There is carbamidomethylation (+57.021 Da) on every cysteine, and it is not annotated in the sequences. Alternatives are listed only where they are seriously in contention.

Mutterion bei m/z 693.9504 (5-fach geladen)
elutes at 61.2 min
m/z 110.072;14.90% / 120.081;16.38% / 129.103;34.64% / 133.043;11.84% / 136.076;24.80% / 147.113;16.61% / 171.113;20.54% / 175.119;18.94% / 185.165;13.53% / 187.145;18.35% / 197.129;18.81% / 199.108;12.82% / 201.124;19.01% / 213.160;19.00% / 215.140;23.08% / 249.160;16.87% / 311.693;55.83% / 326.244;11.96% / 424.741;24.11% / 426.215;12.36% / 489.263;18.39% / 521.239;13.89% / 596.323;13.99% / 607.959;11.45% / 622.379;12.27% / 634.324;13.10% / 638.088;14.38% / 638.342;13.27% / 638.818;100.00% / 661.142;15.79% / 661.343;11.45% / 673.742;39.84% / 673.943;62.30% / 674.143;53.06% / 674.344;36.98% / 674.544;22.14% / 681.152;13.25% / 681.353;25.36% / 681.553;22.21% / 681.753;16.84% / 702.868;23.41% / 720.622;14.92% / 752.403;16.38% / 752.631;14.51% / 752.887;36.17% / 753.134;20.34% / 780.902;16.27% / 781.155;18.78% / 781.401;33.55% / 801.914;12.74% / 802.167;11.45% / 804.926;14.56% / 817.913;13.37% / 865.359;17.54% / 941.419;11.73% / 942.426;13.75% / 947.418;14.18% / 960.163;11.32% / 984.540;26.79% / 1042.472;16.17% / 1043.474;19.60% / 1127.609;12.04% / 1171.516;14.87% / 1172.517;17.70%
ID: TPM[Oxidation]LEDVDEGGIRPWHLVKPSDEPEPPRPR (90%)
Modified residues: oxidation on M3
Monoisotopic mass: 3464.7147 Da
Mass error: +0.3 ppm
Species: Homo sapiens
Observed mass: 3464.716 Da
Order not fixed by the main ion series: M3-E5, D6-L17, P20-D22, P24-E25, P26-P29
Interpreted peaks: 175.119 = y1, 622.379 = y5, 311.693 = y5++, 424.741 = y7++, 489.263 = y8++, 638.818 = y11++, 426.215 = y11+++, 702.868 = y12++, 752.403 = y13++, 960.163 = y25+++, 673.742 = y29^5, 199.108 = b2, 171.113 = a2, 681.152 = parent-CH4SO^5, 110.072 = immonium H, 673.943 = y29^5 M+1, 674.143 = y29^5 M+2, 674.344 = y29^5 M+3, 681.353 = parent-CH4SO^5 M+1, 681.553 = parent-CH4SO^5 M+2, 681.753 = parent-CH4SO^5 M+3

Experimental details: The biological material was derived from Homo sapiens. The sample: material: bladder tissue; method: LC-MS/MS, Q Exactive HF. Digestion was done with trypsin. Fragmentation technique: HCD.